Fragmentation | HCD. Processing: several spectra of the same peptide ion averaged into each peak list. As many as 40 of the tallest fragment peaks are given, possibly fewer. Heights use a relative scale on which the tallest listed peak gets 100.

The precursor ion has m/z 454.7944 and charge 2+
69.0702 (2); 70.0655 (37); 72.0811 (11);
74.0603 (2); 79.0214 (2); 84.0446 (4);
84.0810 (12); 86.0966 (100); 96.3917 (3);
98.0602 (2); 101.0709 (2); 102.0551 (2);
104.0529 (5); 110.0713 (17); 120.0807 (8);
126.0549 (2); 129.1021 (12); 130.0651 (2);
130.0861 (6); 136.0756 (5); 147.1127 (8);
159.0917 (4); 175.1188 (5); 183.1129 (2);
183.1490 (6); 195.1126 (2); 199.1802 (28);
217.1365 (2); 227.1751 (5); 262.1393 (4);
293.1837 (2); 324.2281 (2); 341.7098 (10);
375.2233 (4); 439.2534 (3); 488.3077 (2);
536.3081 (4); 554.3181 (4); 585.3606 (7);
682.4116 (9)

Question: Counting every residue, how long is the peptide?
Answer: The peptide has 8 residues.

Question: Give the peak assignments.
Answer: 70.0655 -> immonium P, 84.0810 -> immonium K-NH3, 86.0966 -> immonium L/I, 129.1021 -> y1-H2O, 130.0861 -> y1-NH3, 147.1127 -> y1, 195.1126 -> internal PP, 199.1802 -> a2, 227.1751 -> b2, 262.1393 -> y2, 293.1837 -> y5^2, 324.2281 -> b3, 341.7098 -> y6^2, 375.2233 -> y3, 439.2534 -> internal PLLD, 488.3077 -> y4, 536.3081 -> internal PPLLD, 585.3606 -> y5, 682.4116 -> y6

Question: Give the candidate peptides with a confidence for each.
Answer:
  IIPPLLDK (high, 99%)

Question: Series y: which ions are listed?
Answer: y1, y2, y3, y4, y5 and y6.

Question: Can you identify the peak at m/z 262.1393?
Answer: The identity of the m/z 262.1393 peak is y2: the last 2 residues (DK), charge 1+.

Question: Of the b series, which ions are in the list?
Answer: b2 and b3.

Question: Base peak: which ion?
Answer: m/z: 86.0966 | Ion: immonium L/I | Description: the immonium ion of leucine or isoleucine